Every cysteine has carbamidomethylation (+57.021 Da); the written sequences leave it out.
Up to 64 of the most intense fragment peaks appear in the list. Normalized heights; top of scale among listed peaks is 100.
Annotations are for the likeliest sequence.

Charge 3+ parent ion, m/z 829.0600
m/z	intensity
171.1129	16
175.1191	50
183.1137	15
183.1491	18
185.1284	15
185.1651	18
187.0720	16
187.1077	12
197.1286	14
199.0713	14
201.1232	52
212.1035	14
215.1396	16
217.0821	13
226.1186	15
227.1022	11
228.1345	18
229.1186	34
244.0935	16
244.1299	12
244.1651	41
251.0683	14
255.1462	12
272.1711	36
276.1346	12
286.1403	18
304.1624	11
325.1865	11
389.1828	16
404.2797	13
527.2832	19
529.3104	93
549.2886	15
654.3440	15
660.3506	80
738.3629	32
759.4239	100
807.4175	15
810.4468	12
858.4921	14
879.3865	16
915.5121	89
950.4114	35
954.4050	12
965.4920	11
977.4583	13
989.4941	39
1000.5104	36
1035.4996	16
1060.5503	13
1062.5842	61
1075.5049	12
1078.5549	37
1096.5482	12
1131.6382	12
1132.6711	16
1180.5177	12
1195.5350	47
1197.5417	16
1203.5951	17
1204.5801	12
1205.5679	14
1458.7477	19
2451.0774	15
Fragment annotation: y1 175.1191; int(TV-H2O) 183.1137; int(LA) 185.1284; int(VP) 197.1286; int(ES-H2O) 199.0713; int(TV) 201.1232; int(ES) 217.0821; b2-H2O 226.1186; b2-NH3 227.1022; y4-NH3++ 228.1345; int(DL) 229.1186; b2 244.1299; y2-NH3 255.1462; y2 272.1711; int(QF) 276.1346; y5 529.3104; y6 660.3506; y7 759.4239; y8 858.4921; b7 879.3865; y9 915.5121; b8 950.4114; y10 1062.5842
Candidate: KDEYDDLAESEQFGVVMGTVPR - confident
Modifications: none; Chemical formula: C107H165N27O39S; Mass error: +4.1 ppm; Matched intensity: 52%; Cleavages seen: 11 of 21; Precursor neutral mass: 2484.158 Da

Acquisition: The sample was sourced from Homo sapiens. Recorded for this sample: material: colon mucosa biopsy (sigmoid); clinical group: ulcerative colitis (non-inflamed tissue); method: nanoLC C18, Q Exactive Plus, positive DDA, label-free. Ion dissociation was performed by HCD.